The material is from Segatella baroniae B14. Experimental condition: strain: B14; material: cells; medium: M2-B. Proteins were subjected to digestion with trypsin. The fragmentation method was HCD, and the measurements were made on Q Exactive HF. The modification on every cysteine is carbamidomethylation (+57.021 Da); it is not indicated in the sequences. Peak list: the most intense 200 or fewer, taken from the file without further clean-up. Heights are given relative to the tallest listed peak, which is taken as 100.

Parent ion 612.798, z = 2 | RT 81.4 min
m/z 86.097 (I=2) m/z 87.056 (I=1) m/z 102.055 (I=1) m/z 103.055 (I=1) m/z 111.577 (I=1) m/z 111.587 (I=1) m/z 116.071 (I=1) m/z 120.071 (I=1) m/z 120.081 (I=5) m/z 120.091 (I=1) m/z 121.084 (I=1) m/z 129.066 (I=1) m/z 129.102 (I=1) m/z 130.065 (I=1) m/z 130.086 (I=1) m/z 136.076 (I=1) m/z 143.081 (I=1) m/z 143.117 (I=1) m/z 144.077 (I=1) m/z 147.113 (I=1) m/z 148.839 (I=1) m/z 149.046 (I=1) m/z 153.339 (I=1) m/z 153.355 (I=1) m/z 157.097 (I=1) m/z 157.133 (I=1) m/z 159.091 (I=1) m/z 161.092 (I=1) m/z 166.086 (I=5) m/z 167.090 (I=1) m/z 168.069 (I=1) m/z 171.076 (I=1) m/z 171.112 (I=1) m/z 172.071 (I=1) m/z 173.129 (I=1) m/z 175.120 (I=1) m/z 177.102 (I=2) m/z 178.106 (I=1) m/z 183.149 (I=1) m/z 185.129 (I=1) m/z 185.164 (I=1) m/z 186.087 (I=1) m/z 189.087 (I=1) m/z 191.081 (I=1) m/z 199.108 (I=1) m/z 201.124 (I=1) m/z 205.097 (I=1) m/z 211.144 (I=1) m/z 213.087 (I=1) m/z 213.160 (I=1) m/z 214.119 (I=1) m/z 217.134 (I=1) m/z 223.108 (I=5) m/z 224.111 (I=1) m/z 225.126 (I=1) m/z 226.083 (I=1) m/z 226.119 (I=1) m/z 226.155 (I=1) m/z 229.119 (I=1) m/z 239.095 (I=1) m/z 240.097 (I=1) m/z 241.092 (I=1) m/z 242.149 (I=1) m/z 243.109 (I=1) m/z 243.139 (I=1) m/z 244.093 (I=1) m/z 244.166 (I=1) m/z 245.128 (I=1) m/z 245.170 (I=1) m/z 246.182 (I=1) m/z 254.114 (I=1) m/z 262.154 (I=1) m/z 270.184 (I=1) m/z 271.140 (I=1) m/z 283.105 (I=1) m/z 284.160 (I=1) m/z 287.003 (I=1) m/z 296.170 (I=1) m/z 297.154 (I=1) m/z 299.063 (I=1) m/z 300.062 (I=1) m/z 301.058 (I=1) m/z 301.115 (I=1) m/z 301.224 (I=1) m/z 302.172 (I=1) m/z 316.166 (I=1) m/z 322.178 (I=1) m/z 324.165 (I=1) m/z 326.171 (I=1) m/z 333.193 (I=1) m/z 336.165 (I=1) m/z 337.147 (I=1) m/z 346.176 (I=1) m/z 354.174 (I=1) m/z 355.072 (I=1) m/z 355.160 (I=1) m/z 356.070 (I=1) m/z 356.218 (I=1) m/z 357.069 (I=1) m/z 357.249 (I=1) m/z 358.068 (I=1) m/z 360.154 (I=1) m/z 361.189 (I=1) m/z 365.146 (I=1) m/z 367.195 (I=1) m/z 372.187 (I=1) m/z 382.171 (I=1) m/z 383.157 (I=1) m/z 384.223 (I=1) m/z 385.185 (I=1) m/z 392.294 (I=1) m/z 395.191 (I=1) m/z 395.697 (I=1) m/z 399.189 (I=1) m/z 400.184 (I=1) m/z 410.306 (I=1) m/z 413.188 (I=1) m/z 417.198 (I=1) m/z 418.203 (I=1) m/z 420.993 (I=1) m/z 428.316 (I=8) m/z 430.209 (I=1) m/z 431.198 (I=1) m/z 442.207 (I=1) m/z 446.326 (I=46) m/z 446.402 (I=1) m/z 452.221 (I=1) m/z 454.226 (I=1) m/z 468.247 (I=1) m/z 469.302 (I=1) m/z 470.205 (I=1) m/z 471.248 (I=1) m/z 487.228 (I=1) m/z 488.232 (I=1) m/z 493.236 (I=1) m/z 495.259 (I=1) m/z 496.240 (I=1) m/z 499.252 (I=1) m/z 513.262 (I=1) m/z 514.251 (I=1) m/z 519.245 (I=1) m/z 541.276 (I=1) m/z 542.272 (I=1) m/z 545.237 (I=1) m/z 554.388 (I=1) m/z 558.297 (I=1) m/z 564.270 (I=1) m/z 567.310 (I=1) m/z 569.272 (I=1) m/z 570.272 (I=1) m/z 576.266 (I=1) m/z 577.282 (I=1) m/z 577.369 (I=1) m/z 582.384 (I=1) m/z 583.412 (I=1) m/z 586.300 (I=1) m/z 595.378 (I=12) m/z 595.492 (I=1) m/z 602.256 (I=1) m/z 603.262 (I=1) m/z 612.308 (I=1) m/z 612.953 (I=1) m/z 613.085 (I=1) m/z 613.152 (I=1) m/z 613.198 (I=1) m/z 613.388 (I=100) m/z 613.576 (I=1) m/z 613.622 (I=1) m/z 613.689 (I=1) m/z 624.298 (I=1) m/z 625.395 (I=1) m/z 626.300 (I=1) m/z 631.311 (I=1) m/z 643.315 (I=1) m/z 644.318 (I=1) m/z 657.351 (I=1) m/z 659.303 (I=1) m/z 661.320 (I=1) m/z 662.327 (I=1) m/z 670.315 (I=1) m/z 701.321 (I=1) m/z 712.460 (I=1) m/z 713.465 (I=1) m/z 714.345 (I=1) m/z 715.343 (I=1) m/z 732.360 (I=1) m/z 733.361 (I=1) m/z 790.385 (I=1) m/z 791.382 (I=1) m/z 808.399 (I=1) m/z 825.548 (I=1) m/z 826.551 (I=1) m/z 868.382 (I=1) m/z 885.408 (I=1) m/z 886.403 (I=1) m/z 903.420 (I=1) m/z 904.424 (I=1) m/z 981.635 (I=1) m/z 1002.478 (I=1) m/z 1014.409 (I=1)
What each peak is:
y1: 166.086
y2: 223.108
y3: 322.178
y5: 493.236
y8: 808.399
b2: 189.087
b3: 302.172
b4: 417.198
b5: 514.251
b6: 661.320
b7: 732.360
b9: 903.420
y2-H2O: 205.097
y4-H2O: 361.189
b2-H2O: 171.076
b3-H2O: 284.160
b4-H2O: 399.189
b5-H2O: 496.240
b7-H2O: 714.345
b9-H2O: 885.408
a2: 161.092
imm L/I: 86.097
imm N: 87.056
imm F: 120.081
imm F isotope: 121.084
y1 isotope: 167.090
y2 isotope: 224.111
b4 isotope: 418.203
b6 isotope: 662.327
b7 isotope: 733.361
b9 isotope: 904.424
Possible peptides:
* TSLDPFANGVGF [99%]
Elemental formula: C56H81N13O18; Theoretical neutral mass: 1223.5823 Da; Share of listed intensity explained: 11%; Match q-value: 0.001; Species: Segatella baroniae; Order not shown by the fragments: T1-S2, N8-G9